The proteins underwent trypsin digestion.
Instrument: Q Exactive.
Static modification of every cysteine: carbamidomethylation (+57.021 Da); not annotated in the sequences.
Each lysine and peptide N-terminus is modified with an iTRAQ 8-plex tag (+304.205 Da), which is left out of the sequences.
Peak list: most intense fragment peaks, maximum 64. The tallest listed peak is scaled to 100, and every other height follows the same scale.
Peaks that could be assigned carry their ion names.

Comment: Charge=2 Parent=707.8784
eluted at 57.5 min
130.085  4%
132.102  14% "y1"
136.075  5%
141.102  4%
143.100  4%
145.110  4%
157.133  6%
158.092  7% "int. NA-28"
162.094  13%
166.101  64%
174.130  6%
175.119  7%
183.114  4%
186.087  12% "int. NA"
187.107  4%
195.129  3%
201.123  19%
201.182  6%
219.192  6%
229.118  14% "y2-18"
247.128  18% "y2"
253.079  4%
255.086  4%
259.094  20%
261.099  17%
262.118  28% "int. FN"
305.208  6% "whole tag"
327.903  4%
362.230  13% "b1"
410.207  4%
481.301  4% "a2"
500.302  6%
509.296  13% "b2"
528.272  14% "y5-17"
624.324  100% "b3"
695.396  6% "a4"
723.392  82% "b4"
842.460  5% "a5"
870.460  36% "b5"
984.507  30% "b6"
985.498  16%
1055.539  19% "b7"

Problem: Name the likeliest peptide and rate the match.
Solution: GFDVFNALDL (99%)

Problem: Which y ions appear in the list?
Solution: y1 and y2.

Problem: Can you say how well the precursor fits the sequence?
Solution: Theoretical m/z = 707.8796, thus error = -1.7 ppm.

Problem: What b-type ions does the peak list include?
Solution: b1, b2, b3, b4, b5, b6 and b7.